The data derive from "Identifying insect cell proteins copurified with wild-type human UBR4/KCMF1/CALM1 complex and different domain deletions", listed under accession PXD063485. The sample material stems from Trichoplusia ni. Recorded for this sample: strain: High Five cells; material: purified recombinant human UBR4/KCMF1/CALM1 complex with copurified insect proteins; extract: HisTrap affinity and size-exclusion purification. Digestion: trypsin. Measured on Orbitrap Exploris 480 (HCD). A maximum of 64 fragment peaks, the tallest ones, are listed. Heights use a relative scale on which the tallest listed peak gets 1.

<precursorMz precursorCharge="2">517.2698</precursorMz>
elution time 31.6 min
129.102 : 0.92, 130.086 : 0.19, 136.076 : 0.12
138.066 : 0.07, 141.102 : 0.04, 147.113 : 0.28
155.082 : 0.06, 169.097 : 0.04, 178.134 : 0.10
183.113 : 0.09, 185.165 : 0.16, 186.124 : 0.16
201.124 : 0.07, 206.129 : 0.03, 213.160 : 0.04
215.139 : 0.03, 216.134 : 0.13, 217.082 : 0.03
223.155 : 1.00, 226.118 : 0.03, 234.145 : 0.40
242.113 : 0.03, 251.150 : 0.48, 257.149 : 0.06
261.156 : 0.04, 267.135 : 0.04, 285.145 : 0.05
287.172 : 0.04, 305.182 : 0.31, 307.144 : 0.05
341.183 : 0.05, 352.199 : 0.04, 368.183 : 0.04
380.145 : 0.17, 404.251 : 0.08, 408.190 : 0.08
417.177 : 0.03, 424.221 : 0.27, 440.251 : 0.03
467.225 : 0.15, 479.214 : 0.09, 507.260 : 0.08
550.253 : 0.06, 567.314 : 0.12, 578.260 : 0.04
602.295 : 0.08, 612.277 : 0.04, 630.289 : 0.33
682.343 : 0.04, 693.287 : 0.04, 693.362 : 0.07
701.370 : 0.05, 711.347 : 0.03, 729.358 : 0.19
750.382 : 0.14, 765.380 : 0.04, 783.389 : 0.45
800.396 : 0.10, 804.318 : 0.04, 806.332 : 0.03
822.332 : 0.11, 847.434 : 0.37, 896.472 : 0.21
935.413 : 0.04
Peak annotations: 147.113 [y_1 +K], 234.145 [y_2 +S], 305.182 [y_3 +A], 404.251 [y_4 +V], 567.314 [y_5 +Y], 682.343 [y_6 +D], 783.389 [y_7 +T], 896.472 [y_8 +I], 251.150 [b_2 +HI], 352.199 [b_3 +T], 467.225 [b_4 +D], 630.289 [b_5 +Y], 729.358 [b_6 +V], 800.396 [b_7 +A], 129.102 [y_1-H2O], 130.086 [y_1-NH3], 216.134 [y_2-H2O], 287.172 [y_3-H2O], 765.380 [y_7-H2O], 612.277 [b_5-H2O], 711.347 [b_6-H2O], 223.155 [a_2], 602.295 [a_5], 215.139 [internal-IT], 217.082 [internal-TD], 380.145 [internal-TDY], 479.214 [internal-TDYV], 136.076 [imm Y]
Call: HITDYVASK
ID confidence: 0.99
Alternative assignments: none close
Molecular formula: C46H72N12O15
Precursor mass error: +1.0 ppm
Share of listed intensity explained: 69%
Protein match: Beta-galactosidase (LOC113504558, A0A7E5WQU6)
Protein positions: 2801-2809
Precursor neutral mass: 1032.525 Da
Order not fixed by the main ion series: none